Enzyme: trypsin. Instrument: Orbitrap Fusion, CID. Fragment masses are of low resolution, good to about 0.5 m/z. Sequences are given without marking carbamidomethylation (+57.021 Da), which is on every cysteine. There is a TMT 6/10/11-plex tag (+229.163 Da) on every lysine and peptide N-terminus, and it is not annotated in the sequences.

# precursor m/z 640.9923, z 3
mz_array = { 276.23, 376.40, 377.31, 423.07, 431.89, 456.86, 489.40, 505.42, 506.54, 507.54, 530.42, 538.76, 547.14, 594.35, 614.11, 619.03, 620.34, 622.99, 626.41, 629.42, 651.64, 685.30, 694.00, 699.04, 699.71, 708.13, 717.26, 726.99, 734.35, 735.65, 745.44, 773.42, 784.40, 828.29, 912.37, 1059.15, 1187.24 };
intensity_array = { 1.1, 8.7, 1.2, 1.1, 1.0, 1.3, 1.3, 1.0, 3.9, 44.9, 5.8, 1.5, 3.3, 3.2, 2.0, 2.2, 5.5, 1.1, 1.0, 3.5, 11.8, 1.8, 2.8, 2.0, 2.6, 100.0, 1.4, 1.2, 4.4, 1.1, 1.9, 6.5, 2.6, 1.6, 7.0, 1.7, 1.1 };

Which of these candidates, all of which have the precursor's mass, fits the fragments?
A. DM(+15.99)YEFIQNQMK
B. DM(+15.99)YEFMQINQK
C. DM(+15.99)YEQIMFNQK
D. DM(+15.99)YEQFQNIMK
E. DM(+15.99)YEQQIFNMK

Candidate D. The b and y ion matches total 3 for A, 2 for B, 4 for C, 10 for D and 5 for E.

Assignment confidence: secure
Assigned peaks:
- y_1, 376.40
- y_2, 507.54
- y_3, 620.34
- y_4, 734.35
- b_4, 784.40
- b_5, 912.37
- b_6 2+, 530.42
- b_7 2+, 594.35
- b_8 2+, 651.64
- b_9 2+, 708.13
- b_10 2+, 773.42
- y_1 iso1, 377.31